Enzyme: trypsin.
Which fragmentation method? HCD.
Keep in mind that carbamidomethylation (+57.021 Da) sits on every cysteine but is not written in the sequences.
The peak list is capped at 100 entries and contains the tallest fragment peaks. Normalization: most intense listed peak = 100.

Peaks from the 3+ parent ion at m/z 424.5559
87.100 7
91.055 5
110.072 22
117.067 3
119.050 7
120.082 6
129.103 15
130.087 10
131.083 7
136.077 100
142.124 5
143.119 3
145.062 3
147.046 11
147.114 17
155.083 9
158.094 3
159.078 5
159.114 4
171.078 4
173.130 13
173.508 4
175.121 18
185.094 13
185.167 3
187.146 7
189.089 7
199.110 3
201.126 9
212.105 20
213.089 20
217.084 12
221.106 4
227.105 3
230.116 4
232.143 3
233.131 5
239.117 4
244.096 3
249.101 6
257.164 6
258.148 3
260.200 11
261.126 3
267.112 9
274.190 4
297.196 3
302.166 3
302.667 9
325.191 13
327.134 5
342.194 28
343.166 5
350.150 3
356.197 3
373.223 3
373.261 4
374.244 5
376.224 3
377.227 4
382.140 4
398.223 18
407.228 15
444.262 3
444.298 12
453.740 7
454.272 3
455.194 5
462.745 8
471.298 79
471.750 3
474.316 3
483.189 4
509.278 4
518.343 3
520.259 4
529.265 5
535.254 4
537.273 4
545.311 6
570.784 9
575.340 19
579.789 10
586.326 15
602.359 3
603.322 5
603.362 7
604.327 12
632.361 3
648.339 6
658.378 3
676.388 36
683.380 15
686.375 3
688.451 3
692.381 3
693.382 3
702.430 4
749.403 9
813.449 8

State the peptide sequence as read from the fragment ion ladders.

The 3+ precursor ion, m/z 424.5559, has neutral mass 1270.646 Da.

The y series goes from the C-terminus, and its starting value is water plus a proton (19.018):
y1 175.121: +156.103 = R
y2 274.190: +99.069 = V
y3 373.261: +99.071 = V
y4 444.298: +71.037 = A
y5 575.340: +131.042 = M
y6 676.388: +101.048 = T
y7 813.449: +137.061 = H
Step from the last y ion to MH+: 458.20 = a gap that this step does not resolve

These steps get as far as {458.20}HTMAVVR, leaving the gaps open.

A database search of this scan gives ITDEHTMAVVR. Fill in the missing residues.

The gap of 458.20 is ITDE, calculated 458.201.
The peptide's calculated mass is 1270.634 Da.

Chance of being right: 99%
Fragment matches:
676.388  y6
110.072  Imm-H
575.340  y5
398.223  y7-H2O++
175.121  y1
407.228  y7++
444.298  y4
579.789  y10++
570.784  y10-H2O++
462.745  y8-H2O++
813.449  y7
187.146  a2
257.164  y2-NH3
529.265  y9++
520.259  y9-H2O++
483.189  TDEH internal
373.261  y3
382.140  DEH internal
274.190  y2
471.750  y8++
158.094  y1-NH3
658.378  y6-H2O
Another precursor seems to contribute: YPDPNIK, charge 2, m/z 423.73; its peaks: y1 147.114, y2 260.200, b2 261.126, y3 374.244, y4 471.298, y5 586.326, y6 683.380